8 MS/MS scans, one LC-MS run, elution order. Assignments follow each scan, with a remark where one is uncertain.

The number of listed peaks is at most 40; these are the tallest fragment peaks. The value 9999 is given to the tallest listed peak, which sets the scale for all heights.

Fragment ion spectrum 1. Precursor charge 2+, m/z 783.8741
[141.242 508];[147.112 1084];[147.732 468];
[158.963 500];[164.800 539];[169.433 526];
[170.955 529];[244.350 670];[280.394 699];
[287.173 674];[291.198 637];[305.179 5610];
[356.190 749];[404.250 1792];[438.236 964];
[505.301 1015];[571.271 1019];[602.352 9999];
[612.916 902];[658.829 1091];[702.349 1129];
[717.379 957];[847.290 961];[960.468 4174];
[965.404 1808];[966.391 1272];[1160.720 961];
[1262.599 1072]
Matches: {"YSNGK(cam)NEDPTVGTK": "favoured"}
Fragment matches:
602.35	y6
305.18	y3
960.47	y9
965.40	b8
404.25	y4
702.35	y13++
658.83	y12++
147.11	y1
505.30	y5
717.38	y7
287.17	y3-H2O

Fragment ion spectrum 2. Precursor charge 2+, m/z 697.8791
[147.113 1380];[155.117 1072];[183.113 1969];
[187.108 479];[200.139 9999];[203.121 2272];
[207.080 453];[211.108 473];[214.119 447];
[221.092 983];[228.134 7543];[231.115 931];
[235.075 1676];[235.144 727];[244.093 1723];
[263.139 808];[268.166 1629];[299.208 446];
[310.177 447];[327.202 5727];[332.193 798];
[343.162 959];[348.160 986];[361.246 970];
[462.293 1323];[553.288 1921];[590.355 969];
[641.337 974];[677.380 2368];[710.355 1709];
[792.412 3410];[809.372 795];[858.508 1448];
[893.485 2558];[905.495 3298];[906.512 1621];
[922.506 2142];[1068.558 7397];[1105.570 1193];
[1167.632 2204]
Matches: {"NLVYLDSGATTLK": "secure"}
Fragment matches:
200.14	a2
228.13	b2
1068.56	y10
327.20	b3
792.41	y8
905.50	y9
677.38	y7
1167.63	y11
147.11	y1
462.29	y4
361.25	y3
590.36	y6
263.14	internal VY
235.14	internal VY-CO
211.11	b2-NH3
310.18	b3-NH3
299.21	a3

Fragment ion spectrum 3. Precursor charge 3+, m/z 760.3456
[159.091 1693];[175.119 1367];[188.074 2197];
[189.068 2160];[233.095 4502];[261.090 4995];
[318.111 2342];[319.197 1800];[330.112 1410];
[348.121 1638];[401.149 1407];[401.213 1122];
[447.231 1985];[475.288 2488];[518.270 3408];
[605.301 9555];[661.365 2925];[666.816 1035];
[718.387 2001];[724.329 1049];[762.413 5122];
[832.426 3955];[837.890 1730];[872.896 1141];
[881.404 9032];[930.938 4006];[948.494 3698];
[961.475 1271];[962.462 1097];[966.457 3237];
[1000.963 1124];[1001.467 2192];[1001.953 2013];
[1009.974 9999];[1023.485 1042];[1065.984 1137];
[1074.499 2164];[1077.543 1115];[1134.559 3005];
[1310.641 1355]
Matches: {"MESAVSNLDVSYENLSAANSR, carrying a sodium ion in place of a proton (+21.982 Da) at an undetermined site": "probable"}
Fragment matches:
1009.97	y19++
605.30	y6
881.40	y16++
261.09	b2
233.10	a2
930.94	y17++
832.43	y8
518.27	y5
966.46	y18++
1001.47	y19-NH3++
1074.50	y20++
718.39	y7
447.23	y4
837.89	y15++
348.12	b3
330.11	b3-H2O
401.15	b4-H2O
175.12	y1
1310.64	y12
961.48	y9
872.90	y16-NH3++
1065.98	y20-NH3++
1000.96	y19-H2O++
724.33	y13++

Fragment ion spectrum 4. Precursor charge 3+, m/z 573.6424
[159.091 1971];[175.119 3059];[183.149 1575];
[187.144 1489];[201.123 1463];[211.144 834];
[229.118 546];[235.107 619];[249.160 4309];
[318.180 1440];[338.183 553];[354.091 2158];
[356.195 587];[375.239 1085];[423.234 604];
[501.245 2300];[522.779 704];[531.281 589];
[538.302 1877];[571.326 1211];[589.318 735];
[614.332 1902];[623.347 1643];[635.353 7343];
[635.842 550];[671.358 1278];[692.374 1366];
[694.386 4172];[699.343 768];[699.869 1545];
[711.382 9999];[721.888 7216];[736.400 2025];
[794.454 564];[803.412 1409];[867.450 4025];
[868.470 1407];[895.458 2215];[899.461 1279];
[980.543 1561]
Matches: {"LYTAEVPVLPLYYR with a sodium ion in place of a proton (+21.982 Da); the site is not settled": "probable"}
Fragment matches:
711.38	y5
721.89	y12++
249.16	a2
175.12	y1
501.25	y3
895.46	b8
614.33	y4
183.15	internal LP-CO
803.41	y13++
671.36	y11++
211.14	internal LP
699.34	b6
356.20	y5++
338.18	y2
635.84	y10++

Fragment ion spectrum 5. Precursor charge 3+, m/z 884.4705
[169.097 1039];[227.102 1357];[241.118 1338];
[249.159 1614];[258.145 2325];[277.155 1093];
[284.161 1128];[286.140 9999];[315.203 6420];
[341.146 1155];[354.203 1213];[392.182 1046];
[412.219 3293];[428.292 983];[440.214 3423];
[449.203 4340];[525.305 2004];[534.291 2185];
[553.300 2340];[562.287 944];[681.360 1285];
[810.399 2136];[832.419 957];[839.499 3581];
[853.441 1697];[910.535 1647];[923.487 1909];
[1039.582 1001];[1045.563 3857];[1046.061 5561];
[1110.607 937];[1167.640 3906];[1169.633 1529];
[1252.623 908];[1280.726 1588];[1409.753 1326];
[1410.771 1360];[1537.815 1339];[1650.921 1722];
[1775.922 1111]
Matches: {"DGIYLPEGGVIQEIGAEAPK(cm)QIPAK": "favoured"}
Fragment matches:
286.14	b3
315.20	y3
1046.06	y20++ M+1
449.20	b4
1167.64	y11
1045.56	y20++
839.50	y7
440.21	internal PEGGV
412.22	internal PK(cm)Q
553.30	internal PEGGVI
258.15	a3
534.29	a5
525.31	internal PK(cm)QI
1650.92	y15
910.54	y8
249.16	internal IY-CO
1280.73	y12
227.10	internal PE
1537.82	y14
1409.75	y13
341.15	internal PEGG
284.16	internal PK(cm)
277.16	internal IY
169.10	internal AP
1039.58	y9
428.29	y4
562.29	b5
1110.61	y10

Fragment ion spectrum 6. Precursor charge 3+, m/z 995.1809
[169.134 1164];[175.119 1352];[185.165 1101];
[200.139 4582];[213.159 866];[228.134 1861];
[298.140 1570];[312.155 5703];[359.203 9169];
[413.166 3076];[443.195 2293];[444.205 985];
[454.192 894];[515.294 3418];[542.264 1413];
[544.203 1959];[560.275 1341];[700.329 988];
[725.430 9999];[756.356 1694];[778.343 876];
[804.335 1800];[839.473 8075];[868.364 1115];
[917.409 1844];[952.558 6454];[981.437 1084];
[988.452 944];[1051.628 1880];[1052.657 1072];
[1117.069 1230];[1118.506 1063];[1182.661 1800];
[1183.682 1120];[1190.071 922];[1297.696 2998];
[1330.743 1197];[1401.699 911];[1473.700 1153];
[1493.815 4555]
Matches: {"VLPAEDM(ox)PYLADGTPVDMVLNPLGVPSR with an M+1 precursor": "probable"}
Fragment matches:
725.43	y7
359.20	y3
839.47	y8
952.56	y9
312.16	internal PVD
200.14	internal LN-CO
1493.82	y14
515.29	y5
413.17	internal PAED
1297.70	y12
443.20	internal PVDM
1051.63	y10
228.13	internal LN
1182.66	y11
298.14	internal PAE
542.26	internal PVDMV
175.12	y1
560.28	internal PYLAD
185.17	a2
213.16	b2

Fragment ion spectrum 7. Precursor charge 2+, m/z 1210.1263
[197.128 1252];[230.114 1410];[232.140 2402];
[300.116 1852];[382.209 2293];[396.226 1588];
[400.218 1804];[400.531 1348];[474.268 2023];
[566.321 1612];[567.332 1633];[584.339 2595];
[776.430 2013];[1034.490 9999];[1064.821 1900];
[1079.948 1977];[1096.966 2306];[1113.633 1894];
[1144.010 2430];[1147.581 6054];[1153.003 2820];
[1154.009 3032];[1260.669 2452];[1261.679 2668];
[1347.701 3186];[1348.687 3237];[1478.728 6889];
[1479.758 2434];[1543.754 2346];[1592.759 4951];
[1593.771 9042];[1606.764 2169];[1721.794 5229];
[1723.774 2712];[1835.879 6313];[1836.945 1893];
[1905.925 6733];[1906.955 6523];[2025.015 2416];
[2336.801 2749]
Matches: {"VAISAAALENMSLITQMAEEIGR with an M+1 precursor": "secure"}
Fragment matches:
1034.49	y9
1593.77	y14 M+1
1478.73	y13
1905.93	y17
1147.58	y10
1721.79	y15
1592.76	y14
1347.70	y12
1261.68	y11 M+1
584.34	b7
1260.67	y11
232.14	y2
474.27	y4
566.32	b7-H2O
230.11	internal TQ

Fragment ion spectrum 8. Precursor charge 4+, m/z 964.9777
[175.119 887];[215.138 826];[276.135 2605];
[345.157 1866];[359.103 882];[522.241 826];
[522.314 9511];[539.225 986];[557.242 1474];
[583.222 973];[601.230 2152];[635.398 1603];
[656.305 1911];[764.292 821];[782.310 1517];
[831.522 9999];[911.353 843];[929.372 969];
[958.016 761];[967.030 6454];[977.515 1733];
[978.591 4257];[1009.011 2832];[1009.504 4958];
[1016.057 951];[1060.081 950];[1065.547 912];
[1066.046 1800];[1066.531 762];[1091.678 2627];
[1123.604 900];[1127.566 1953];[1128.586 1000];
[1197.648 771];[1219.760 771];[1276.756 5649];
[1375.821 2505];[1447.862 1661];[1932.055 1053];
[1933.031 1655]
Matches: {"ELC(cam)DTYFSNFSVFQSVPDSWAVGQLFPVIPIHR with an M+1 precursor": "probable"}
Fragment matches:
831.52	y7
522.31	y4
1276.76	y11
978.59	y8
1091.68	y9
276.14	internal FQ
1375.82	y12
601.23	b5-H2O
656.31	internal PDSWAV
345.16	internal SWA
635.40	y5
782.31	b6
1932.06	y17
929.37	b7
1016.06	y18++
1123.60	y20++
175.12	y1
911.35	b7-H2O
215.14	a2
764.29	b6-H2O
958.02	y17-NH3++

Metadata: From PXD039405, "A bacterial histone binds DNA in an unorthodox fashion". The protein sample was treated with trypsin for digestion. Peptide fragmentation: HCD.